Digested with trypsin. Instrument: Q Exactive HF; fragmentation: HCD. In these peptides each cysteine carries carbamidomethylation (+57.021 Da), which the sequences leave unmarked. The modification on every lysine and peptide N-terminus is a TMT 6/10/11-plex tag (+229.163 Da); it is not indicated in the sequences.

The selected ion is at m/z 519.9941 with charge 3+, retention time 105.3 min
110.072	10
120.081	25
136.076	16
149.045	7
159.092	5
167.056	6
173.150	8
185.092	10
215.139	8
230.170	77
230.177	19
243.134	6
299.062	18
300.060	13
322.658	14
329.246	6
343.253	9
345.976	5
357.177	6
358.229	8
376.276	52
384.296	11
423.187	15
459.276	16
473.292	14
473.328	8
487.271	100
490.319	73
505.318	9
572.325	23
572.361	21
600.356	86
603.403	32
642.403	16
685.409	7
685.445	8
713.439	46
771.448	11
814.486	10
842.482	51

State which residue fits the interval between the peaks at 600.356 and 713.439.
The residue mass of leucine or isoleucine (L/I) is 113.084, which matches the gap of 113.083.

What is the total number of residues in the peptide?
10 residues long.

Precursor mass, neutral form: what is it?
Mass (neutral) 1556.960 Da, computed as (m/z − 1.00728) × 3.

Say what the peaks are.
* 487.271 = b3
* 600.356 = b4
* 230.170 = whole tag
* 490.319 = y2
* 376.276 = y1
* 842.482 = b6
* 713.439 = b5
* 603.403 = y3
* 572.361 = a4
* 459.276 = a3
* 473.292 = y2-NH3
* 814.486 = a6
* 358.229 = b2
* 215.139 = int EI-CO
* 685.445 = a5
* 243.134 = int EI

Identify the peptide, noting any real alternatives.
AGEIIEIINK
Conf.: very strong

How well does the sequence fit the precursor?
Referenced to the computed m/z of 519.9921, the error is +3.9 ppm.